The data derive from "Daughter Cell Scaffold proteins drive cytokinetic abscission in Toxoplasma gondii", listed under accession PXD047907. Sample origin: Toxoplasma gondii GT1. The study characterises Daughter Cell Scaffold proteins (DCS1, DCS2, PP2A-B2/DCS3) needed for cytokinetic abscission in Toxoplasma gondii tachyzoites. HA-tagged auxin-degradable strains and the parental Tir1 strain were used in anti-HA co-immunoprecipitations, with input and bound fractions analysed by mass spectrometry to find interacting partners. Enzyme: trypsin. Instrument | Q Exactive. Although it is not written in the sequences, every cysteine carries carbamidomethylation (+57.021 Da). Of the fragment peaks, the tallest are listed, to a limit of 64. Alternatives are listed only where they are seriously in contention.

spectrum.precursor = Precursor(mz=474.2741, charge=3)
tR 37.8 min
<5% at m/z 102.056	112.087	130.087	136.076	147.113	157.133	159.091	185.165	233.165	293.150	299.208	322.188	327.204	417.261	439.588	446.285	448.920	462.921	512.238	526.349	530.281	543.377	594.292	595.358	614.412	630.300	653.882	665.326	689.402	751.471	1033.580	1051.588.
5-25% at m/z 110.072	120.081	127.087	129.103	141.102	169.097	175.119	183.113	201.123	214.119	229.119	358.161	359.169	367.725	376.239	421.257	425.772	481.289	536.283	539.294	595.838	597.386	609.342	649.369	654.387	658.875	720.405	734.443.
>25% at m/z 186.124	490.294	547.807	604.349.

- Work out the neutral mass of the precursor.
  M = (m/z − 1.00728) × 3 = 1419.800 Da.

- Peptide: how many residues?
  A total of 12 residues.

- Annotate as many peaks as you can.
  [(175.119, "y1"), (543.377, "y4"), (614.412, "y5"), (751.471, "y6"), (376.239, "y6^2+"), (425.772, "y7^2+"), (490.294, "y8^2+"), (547.807, "y9^2+"), (604.349, "y10^2+"), (653.882, "y11^2+"), (214.119, "b2"), (327.204, "b3"), (526.349, "y4-NH3"), (597.386, "y5-NH3"), (734.443, "y6-NH3"), (367.725, "y6-NH3^2+"), (417.261, "y7-NH3^2+"), (481.289, "y8-H2O^2+"), (539.294, "y9-NH3^2+"), (595.838, "y10-NH3^2+"), (186.124, "a2"), (299.208, "a3"), (201.123, "int(LD-CO)"), (229.119, "int(LD)"), (358.161, "int(LDE)"), (421.257, "int(HAVL)"), (102.056, "immonium E"), (110.072, "immonium H"), (112.087, "immonium R-NH3"), (654.387, "y11^2+ M+1")]

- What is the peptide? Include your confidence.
  NVLDEVHAVLRR
Assignment confidence: 99%

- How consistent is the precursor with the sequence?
  Expected m/z 474.2722; deviation +4.1 ppm.

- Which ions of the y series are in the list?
  y1, y4, y5, y6, y7, y8, y9, y10 and y11.